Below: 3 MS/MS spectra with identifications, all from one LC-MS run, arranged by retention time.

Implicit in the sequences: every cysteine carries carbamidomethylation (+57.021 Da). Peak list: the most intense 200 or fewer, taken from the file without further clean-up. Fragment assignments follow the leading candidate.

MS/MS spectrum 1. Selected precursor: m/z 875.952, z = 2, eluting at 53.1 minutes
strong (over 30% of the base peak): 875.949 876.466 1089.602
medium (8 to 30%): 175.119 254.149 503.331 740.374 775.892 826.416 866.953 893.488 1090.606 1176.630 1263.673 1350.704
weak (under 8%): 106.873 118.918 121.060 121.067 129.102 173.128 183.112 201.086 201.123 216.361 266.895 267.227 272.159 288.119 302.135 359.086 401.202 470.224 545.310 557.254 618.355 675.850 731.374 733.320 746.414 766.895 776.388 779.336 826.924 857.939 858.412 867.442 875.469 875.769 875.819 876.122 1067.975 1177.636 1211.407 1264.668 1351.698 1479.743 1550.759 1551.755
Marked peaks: y1 (175.12) | y4 (503.33) | y5 (618.36) | y6 (746.41) | y7 (893.49) | y9 (1089.60) | y9++ (545.31) | y10 (1176.63) | y11 (1263.67) | y12 (1350.70) | y12++ (675.85) | y13 (1479.74) | y13++ (740.37) | y14 (1550.76) | y14++ (775.89) | y15++ (826.42) | b2 (201.12) | b3 (272.16) | b4 (401.20) | b9 (858.41) | y13-H2O++ (731.37) | y14-H2O++ (766.90) | b2-H2O (183.11) | b3-H2O (254.15) | b5-H2O (470.22) | b6-H2O (557.25) | a2 (173.13) | p-H2O++ (866.95) | p-NH3++ (867.44) | p++ (875.95) | internal AE (201.09) | internal AES (288.12) | internal TAE (302.14) | y14++ iso1 (776.39) | y15++ iso1 (826.92) | y9 iso1 (1090.61) | y10 iso1 (1177.64) | y11 iso1 (1264.67) | y12 iso1 (1351.70) | y14 iso1 (1551.76)
Best candidate: VTAESSSPVFQDSLKR (confidence 0.99)
Modifications: none | Formula: C75H123N21O27 | Matched intensity: 81% | From protein: ribose-5-phosphate isomerase (AXG93_4332s1150, A0A176W2D7)

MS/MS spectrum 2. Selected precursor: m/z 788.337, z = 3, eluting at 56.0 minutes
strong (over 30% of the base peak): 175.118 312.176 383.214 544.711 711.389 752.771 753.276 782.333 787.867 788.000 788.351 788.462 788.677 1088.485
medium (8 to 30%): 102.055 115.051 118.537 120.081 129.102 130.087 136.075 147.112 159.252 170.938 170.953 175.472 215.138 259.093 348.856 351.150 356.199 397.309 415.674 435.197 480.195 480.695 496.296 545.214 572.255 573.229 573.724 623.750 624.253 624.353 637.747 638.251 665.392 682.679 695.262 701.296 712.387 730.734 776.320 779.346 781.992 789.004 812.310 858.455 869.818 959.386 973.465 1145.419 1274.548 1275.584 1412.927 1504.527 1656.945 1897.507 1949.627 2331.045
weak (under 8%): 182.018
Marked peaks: y1 (175.12) | y2 (312.18) | y3 (383.21) | y4 (496.30) | y5 (624.35) | y6 (711.39) | y6++ (356.20) | y7 (858.46) | b3 (435.20) | b4 (572.26) | b5 (701.30) | b5++ (351.15) | b6++ (415.67) | b7 (959.39) | b7++ (480.20) | b8++ (544.71) | b9++ (573.23) | b10++ (637.75) | b11++ (695.26) | b12 (1504.53) | b12++ (752.77) | b14++ (869.82) | p-H2O+++ (781.99) | p+++ (788.00) | internal EE (259.09) | E immonium (102.06) | F immonium (120.08) | Y immonium (136.08) | b7++ iso1 (480.70) | b8++ iso1 (545.21) | b10++ iso1 (638.25) | y6 iso1 (712.39) | b12++ iso1 (753.28) | p-H2O+++ iso1 (782.33)
Best candidate: RYDHEEEEGEDDFSQLAHR isolated at M+1 (confidence 0.99)
Modifications: none | Formula: C98H140N30O39 | Matched intensity: 58% | From protein: VHS domain-containing protein (AXG93_1276s1050, A0A176WGY4)

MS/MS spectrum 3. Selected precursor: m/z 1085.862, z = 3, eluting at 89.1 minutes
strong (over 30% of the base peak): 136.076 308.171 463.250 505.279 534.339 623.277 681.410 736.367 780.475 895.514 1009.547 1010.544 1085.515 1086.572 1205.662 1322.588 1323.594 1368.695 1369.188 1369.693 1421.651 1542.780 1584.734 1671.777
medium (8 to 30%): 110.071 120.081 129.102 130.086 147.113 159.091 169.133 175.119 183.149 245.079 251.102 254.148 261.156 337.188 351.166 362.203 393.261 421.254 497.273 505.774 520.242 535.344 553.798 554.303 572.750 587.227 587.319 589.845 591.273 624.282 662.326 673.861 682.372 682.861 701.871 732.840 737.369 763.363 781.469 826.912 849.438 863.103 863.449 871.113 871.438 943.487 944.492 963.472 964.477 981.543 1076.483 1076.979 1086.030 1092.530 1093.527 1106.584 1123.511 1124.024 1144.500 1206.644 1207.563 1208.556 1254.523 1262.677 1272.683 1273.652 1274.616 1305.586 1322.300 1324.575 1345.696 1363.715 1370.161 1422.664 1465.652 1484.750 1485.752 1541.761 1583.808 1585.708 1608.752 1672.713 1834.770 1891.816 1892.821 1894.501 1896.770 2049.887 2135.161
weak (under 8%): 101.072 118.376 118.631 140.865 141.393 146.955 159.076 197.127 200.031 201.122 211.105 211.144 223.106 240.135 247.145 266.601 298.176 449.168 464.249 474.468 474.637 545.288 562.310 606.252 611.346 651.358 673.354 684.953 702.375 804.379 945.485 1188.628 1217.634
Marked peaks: y1 (147.11) | y2 (261.16) | y3 (362.20) | y4 (463.25) | y5 (623.28) | y6 (736.37) | y7 (849.44) | y8 (963.47) | y9 (1092.53) | y10 (1207.56) | y11 (1322.59) | y12 (1421.65) | y13 (1584.73) | y14 (1671.78) | y16 (1891.82) | y18 (2049.89) | y20++ (1123.51) | b3 (308.17) | b4 (421.25) | b5 (534.34) | b6 (681.41) | b7 (780.48) | b8 (895.51) | b9 (1009.55) | b9++ (505.28) | b10 (1106.58) | b10++ (553.80) | b11 (1205.66) | b12 (1262.68) | b13 (1363.72) | b13++ (682.37) | b15 (1583.81) | y1-H2O (129.10) | y1-NH3 (130.09) | y5-NH3 (606.25) | y11-NH3 (1305.59) | b10-NH3++ (545.29) | b11-NH3 (1188.63) | b13-H2O++ (673.35) | b13-NH3++ (673.86) | b14-H2O++ (701.87) | b16-H2O++ (826.91) | a4 (393.26) | a9 (981.54) | internal GT (159.08) | internal PV-CO (169.13) | internal PV (197.13) | internal YS-CO (223.11) | internal FV (247.15) | internal YS (251.10) | internal PVG (254.15) | H immonium (110.07) | F immonium (120.08) | Y immonium (136.08) | y4 iso1 (464.25) | b5 iso1 (535.34) | b10++ iso1 (554.30) | y5 iso1 (624.28) | b14-H2O++ iso1 (702.38) | y6 iso1 (737.37) | y8 iso1 (964.48) | b9 iso1 (1010.54) | y9 iso1 (1093.53) | y11 iso1 (1323.59) | y12 iso1 (1422.66) | y16 iso1 (1892.82)
Best candidate: VAHLLFVDNPVGTGYSYVDDENLLCTTNK isolated at M+1 (confidence 0.99)
Modifications: only the fixed ones | Formula: C144H220N36O48S | Matched intensity: 58%

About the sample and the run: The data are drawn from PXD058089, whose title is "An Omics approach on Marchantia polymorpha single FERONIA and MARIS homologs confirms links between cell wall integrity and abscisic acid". In terms of species, the sample is from Marchantia polymorpha. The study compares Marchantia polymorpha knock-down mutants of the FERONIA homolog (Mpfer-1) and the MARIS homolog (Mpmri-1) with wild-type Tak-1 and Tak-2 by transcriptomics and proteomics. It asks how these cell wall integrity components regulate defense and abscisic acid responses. Sample conditions: run type: fraction series; material: thallus with rhizoids; pooled conditions: Tak-1, Tak-2, Mpfer-1, Mpmri-1; extract: strong cation exchange fractionation; fraction: SCX fraction 8. Digestion: trypsin. Measured on Q Exactive Plus (HCD).